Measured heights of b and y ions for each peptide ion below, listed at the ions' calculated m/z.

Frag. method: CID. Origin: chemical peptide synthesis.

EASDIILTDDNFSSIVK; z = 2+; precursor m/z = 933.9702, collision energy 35
288.12 1 b3
359.27 3 y3
403.15 2 b4
446.30 10 y4
455.24 2 y8++
516.23 18 b5
533.33 11 y5
629.31 29 b6
676.36 4 y12++
680.40 8 y6
732.90 3 y13++
742.40 32 b7
790.41 2 y14++
794.44 9 y7
833.93 4 y15++
843.45 17 b8
869.45 7 y16++
909.47 24 y8
958.47 6 b9
1024.49 60 y9
1073.50 5 b10
1125.54 100 y10
1187.54 4 b11
1238.63 96 y11
1334.61 11 b12
1351.71 50 y12
1421.64 8 b13
1464.79 3 y13
1508.68 2 b14
1579.82 2 y14
1621.76 6 b15
1720.83 11 b16

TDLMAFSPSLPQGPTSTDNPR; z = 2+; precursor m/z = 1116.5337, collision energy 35
386.21 2 y3
501.24 2 y4
532.24 2 b5
585.28 2 y11++
602.29 2 y5
679.31 7 b6
689.32 2 y6
733.87 2 y14++
766.34 6 b7
777.38 3 y15++
850.92 1 y16++
863.40 2 b8
886.43 4 y17++
887.42 5 y8
944.44 12 y9
950.43 3 b9
951.95 2 y18++
1008.50 2 y19++
1063.51 28 b10
1072.50 3 y10
1169.55 100 y11
1282.64 7 y12
1288.62 4 b12
1345.65 2 b13
1369.67 2 y13
1466.72 41 y14
1553.76 22 y15
1700.82 5 y16
1846.85 1 b18
1960.90 2 b19

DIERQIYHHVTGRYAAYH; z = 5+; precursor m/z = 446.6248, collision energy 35
156.08 9 y1
229.12 18 b2
392.20 27 y10+++
431.22 27 b10+++
437.88 27 y11+++
469.73 73 y8++
492.24 100 y12+++
519.26 18 y9++
528.27 18 b8++
529.93 36 y13+++
587.79 18 y10++

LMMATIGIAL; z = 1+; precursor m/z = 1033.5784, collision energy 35
486.33 6 y5
548.26 3 b5
587.38 19 y6
658.41 9 y7
661.34 28 b6
718.36 25 b7
789.45 41 y8
831.45 81 b8
902.48 100 b9
920.49 3 y9

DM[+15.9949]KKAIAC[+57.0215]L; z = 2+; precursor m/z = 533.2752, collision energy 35
263.07 6 b2
292.13 22 y2
363.17 14 y3
387.71 2 b7++
391.16 2 b3
402.24 4 y7++
467.73 33 b8++
476.25 100 y4
519.26 2 b4
590.30 4 b5
675.39 12 y6
703.38 22 b6
774.42 18 b7
803.48 16 y7

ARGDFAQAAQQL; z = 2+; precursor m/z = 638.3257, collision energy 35
260.16 17 y2
373.68 2 b7++
388.22 10 y3
400.19 9 b4
409.20 10 b8++
444.72 18 b9++
459.26 11 y4
508.75 29 b10++
530.29 23 y5
547.26 12 b5
572.78 100 b11++
618.30 19 b6
658.35 11 y6
729.39 6 y7
746.36 59 b7
817.40 44 b8
876.46 3 y8
888.43 63 b9
1016.49 56 b10
1048.51 3 y10

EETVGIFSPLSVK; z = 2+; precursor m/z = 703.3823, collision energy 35
259.09 2 b2
333.21 3 y3
360.14 3 b3
459.21 4 b4
516.23 3 b5
523.82 1 y10++
543.35 15 y5
574.34 4 y11++
629.31 15 b6
630.38 43 y6
776.38 8 b7
777.45 100 y7
863.41 3 b8
890.53 12 y8
947.56 60 y9
1046.62 8 y10
1073.55 2 b10
1147.67 6 y11
1259.65 2 b12

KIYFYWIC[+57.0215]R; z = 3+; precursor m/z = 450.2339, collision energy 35
168.08 1 y2++
175.12 22 y1
224.62 22 y3++
242.19 4 b2
317.66 91 y4++
335.15 75 y2
358.19 19 b5++
399.19 9 y5++
405.25 22 b3
472.73 5 y6++
507.78 45 b7++
552.32 72 b4
554.26 5 y7++
587.79 4 b8++
610.80 3 y8++
634.31 65 y4
715.38 100 b5
797.38 2 y5
901.46 32 b6

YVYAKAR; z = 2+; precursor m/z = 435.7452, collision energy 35
175.12 5 y1
246.16 4 y2
263.14 21 b2
304.68 55 y5++
354.21 11 y6++
374.25 11 y3
426.20 29 b3
445.29 18 y4
497.24 2 b4
608.35 100 y5
696.37 2 b6
707.42 2 y6

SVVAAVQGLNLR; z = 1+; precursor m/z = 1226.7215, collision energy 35
357.21 9 b4
402.25 20 y3
428.25 52 b5
515.33 16 y4
527.32 48 b6
572.35 77 y5
655.38 20 b7
700.41 23 y6
712.40 70 b8
799.48 50 y7
825.48 32 b9
870.52 57 y8
939.53 29 b10
941.55 64 y9
1040.62 27 y10
1052.61 100 b11
1139.69 16 y11

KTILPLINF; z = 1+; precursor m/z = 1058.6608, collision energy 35
393.21 6 y3
456.32 7 b4
506.30 1 y4
553.37 6 b5
603.35 100 y5
666.45 19 b6
716.43 26 y6
779.54 94 b7
829.52 2 y7
893.58 29 b8
930.57 3 y8

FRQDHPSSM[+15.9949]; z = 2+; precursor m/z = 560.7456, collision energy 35
253.09 11 y2
391.19 4 b6++
434.71 15 b7++
437.17 78 y4
478.22 22 b8++
487.21 7 y8++
547.26 19 b4
684.32 100 b5

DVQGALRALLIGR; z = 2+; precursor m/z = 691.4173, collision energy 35
215.10 1 b2
232.14 2 y2
345.22 2 y3
400.18 1 b4
458.31 4 y4
520.34 2 y10++
571.39 3 y5
575.85 2 b11++
584.30 3 b6
633.90 100 y12++
642.43 8 y6
740.40 3 b7
811.44 1 b8
924.53 4 b9
1037.61 7 b10
1150.69 6 b11
1207.72 5 b12